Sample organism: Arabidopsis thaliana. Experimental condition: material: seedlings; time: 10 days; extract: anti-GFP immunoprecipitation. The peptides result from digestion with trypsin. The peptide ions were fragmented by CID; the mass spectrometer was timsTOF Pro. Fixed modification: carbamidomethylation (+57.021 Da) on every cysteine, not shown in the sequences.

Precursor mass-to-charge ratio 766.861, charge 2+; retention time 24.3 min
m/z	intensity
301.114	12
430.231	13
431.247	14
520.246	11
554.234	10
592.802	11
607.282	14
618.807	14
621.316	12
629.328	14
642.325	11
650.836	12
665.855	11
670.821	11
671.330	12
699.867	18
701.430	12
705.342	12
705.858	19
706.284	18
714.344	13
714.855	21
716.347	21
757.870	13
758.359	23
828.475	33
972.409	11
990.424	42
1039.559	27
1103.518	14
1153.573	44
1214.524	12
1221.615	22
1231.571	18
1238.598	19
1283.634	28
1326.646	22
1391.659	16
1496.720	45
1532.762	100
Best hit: TSIQIREPNDEGSS
Assignment confidence: very high
Elemental formula: C61H101N19O27
Bonds covered: 9 of 13
Protein: Zinc finger CCCH domain-containing protein 21 (At2g20280, Q9SK74)
Neutral mass: 1531.707 Da
Order taken from the database: S2-I3, R6-E7, P8-N9, D10-E11
Fragment matches: 990.424 is y9, 1103.518 is y10, 1231.571 is y11, 716.347 is y13++, 430.231 is b4, 828.475 is b7, 1039.559 is b9, 1283.634 is b11, 642.325 is b11++, 670.821 is b12++, 714.344 is b13++, 972.409 is y9-H2O, 1214.524 is y11-NH3, 607.282 is y11-H2O++, 1326.646 is y12-H2O, 705.342 is b13-H2O++, 757.870 is parent-H2O++, 758.359 is parent-NH3++